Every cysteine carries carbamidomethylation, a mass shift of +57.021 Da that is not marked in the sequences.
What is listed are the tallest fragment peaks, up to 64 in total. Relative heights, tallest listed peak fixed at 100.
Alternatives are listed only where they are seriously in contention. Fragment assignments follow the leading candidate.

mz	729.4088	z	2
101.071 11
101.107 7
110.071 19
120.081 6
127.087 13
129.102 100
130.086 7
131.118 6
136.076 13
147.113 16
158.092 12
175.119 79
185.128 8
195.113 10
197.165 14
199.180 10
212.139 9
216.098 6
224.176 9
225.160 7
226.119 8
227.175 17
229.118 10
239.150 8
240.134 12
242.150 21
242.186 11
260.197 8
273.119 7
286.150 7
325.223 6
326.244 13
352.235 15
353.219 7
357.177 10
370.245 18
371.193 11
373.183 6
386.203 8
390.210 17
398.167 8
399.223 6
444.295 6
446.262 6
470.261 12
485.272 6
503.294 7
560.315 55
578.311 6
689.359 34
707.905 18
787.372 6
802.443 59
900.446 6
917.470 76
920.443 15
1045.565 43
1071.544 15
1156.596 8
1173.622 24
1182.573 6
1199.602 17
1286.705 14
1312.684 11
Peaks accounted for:
- y1 +R, 175.119
- y3 +SQ, 390.210
- y4 +L, 503.294
- y5 +G, 560.315
- y6 +E, 689.359
- y7 +L, 802.443
- y8 +D, 917.470
- b2 +KL, 242.186
- b3 +Q, 370.245
- y1-NH3, 158.092
- y2-NH3, 286.150
- y3-NH3, 373.183
- y8-NH3, 900.446
- y9-NH3, 1071.544
- y10-NH3, 1199.602
- y11-NH3, 1312.684
- b2-H2O, 224.176
- b2-NH3, 225.160
- b3-H2O, 352.235
- b3-NH3, 353.219
- a1, 101.107
- internal SQ, 216.098
- internal DL, 229.118
- internal LQ, 242.150
- internal GLSQ, 386.203
- Q immonium, 101.071
Hits:
* KLQK(+43.01)DLEGLSQR	more likely than not, 70%
* (+43.01)-KLQKDLEGLSQR	less likely, 30%
Source protein: Myosin-9 (MYH9, P35579)
Location: 1389-1400
Neutral mass: 1456.803 Da

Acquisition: The sample originates from Homo sapiens. Sample details: clinical group: histologically normal; time: adult; material: CD4+ T cells; extract: SDS-PAGE gel protein fractionation; method: gel fractionation, LTQ Orbitrap Velos; fraction: 32. Peptides were produced with trypsin as the protease. Fragmentation used: HCD.